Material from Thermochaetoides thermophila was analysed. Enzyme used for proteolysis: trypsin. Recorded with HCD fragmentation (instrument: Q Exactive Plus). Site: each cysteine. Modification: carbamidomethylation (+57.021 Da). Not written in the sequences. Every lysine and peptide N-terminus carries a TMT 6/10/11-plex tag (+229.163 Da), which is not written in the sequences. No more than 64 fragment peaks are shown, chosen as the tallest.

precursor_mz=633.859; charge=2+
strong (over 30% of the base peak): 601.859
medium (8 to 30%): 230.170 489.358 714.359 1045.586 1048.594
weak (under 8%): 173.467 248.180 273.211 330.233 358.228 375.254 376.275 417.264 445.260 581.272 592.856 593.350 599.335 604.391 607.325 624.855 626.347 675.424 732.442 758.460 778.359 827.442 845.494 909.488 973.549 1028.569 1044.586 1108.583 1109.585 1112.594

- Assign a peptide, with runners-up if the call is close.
  - QSM[Oxidation]ADLK 0.99

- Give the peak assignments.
  230.170: whole tag
330.233: a1
358.228: b1
376.275: y1
417.264: a2
445.260: b2
489.358: y2
599.335: b4-CH4SO
601.859: parent-CH4SO²⁺
604.391: y3
624.855: parent-H2O²⁺
675.424: y4
714.359: b5-CH4SO
758.460: y5-CH4SO
778.359: b5
827.442: b6-CH4SO
845.494: y6-CH4SO
909.488: y6

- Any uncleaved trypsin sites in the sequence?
  The peptide contains none.

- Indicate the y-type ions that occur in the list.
  y1, y2, y3, y4 and y6.